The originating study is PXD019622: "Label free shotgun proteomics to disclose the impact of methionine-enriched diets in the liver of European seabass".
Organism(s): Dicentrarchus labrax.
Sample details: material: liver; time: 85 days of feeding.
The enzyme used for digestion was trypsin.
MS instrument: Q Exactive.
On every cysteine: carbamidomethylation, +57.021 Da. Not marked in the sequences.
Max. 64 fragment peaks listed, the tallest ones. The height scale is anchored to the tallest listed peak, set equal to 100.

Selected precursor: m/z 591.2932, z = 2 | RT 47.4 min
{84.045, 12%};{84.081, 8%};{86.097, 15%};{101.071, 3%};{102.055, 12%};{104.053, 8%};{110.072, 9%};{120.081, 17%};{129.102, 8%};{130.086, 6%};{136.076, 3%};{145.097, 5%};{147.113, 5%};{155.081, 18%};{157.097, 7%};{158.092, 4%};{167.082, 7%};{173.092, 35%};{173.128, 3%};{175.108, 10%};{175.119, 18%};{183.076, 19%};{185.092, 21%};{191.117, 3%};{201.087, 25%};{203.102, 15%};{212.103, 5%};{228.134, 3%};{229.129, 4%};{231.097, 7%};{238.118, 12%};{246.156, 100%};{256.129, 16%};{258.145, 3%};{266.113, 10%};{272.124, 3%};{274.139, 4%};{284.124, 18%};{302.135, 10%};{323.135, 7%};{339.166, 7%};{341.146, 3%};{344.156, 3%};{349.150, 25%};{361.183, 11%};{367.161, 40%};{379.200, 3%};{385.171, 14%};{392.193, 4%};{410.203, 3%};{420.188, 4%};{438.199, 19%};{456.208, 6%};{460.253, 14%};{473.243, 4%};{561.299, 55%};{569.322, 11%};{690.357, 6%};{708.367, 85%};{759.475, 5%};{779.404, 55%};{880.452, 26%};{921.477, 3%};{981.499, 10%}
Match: EATTAFTVDAR
Confidence: confident
Modified residues: none
Theoretical neutral mass: 1180.5724 Da
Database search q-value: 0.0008
Order not fixed by the main ion series: E1-A2
Peak annotations:
{84.045, 12%} imm. E-H2O;{84.081, 8%} unknown;{86.097, 15%} unknown;{101.071, 3%} unknown;{102.055, 12%} a1;{104.053, 8%} unknown;{110.072, 9%} unknown;{120.081, 17%} imm. F;{129.102, 8%} unknown;{130.086, 6%} unknown;{136.076, 3%} unknown;{145.097, 5%} unknown;{147.113, 5%} unknown;{155.081, 18%} unknown;{157.097, 7%} unknown;{158.092, 4%} y1-NH3;{167.082, 7%} unknown;{173.092, 35%} a2;{173.128, 3%} unknown;{175.108, 10%} int. TT-CO;{175.119, 18%} y1;{183.076, 19%} b2-H2O;{185.092, 21%} int. TT-H2O;{191.117, 3%} unknown;{201.087, 25%} b2;{203.102, 15%} int. TT;{212.103, 5%} unknown;{228.134, 3%} unknown;{229.129, 4%} y2-NH3;{231.097, 7%} unknown;{238.118, 12%} unknown;{246.156, 100%} y2;{256.129, 16%} unknown;{258.145, 3%} unknown;{266.113, 10%} unknown;{272.124, 3%} unknown;{274.139, 4%} a3;{284.124, 18%} b3-H2O;{302.135, 10%} b3;{323.135, 7%} unknown;{339.166, 7%} unknown;{341.146, 3%} unknown;{344.156, 3%} y3-NH3;{349.150, 25%} unknown;{361.183, 11%} y3;{367.161, 40%} unknown;{379.200, 3%} unknown;{385.171, 14%} b4-H2O;{392.193, 4%} unknown;{410.203, 3%} unknown;{420.188, 4%} unknown;{438.199, 19%} unknown;{456.208, 6%} b5-H2O;{460.253, 14%} y4;{473.243, 4%} unknown;{561.299, 55%} y5;{569.322, 11%} unknown;{690.357, 6%} y6-H2O;{708.367, 85%} y6;{759.475, 5%} unknown;{779.404, 55%} y7;{880.452, 26%} y8;{921.477, 3%} unknown;{981.499, 10%} y9